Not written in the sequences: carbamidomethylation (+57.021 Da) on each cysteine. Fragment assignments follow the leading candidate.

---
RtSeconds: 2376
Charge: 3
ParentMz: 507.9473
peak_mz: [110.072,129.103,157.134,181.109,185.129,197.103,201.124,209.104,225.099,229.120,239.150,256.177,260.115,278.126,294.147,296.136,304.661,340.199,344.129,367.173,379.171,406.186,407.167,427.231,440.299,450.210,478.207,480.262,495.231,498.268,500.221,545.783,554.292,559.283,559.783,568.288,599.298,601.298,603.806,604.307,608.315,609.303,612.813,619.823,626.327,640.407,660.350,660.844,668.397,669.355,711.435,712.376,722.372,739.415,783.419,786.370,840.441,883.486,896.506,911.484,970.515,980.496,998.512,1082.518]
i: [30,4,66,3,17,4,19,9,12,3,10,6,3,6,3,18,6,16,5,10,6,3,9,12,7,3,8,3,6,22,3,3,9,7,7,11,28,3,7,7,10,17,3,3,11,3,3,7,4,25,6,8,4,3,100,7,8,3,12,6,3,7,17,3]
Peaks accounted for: y3 +HAL = 340.199, y4 +S = 427.231, y5 +A = 498.268, y6 +Q = 626.327, y7 +I = 739.415, y11(2+) = 619.823, y12(2+) +V = 669.355, b2 +AI = 185.129, b4 +VR = 440.299, b6 +PM = 668.397, b7 +D = 783.419, b8 +I = 896.506, b12(2+) = 660.350, y5-H2O = 480.262, y6-H2O = 608.315, y6-NH3 = 609.303, y6-H2O(2+) = 304.661, y12-NH3(2+) = 660.844, a2 = 157.134, int. HA-CO = 181.109, int. SH-CO = 197.103, int. DI-CO = 201.124, int. HA = 209.104, int. SH = 225.099, int. DI = 229.120, int. VR = 256.177, int. ASH-H2O = 278.126, int. ASH = 296.136, int. PMD = 344.129, int. ASHA = 367.173, immonium H = 110.072
Shortlist:
- AIVRPMDIQASHAL: 99%
Formula: C66H112N20O19S; Calculated monoisotopic mass: 1520.8133 Da; Organism: Homo sapiens; Stretches of unproven order: A1-I2, P5-M6, A13-L14

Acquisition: The sample analysed here came from Homo sapiens. Peptides were fragmented with HCD.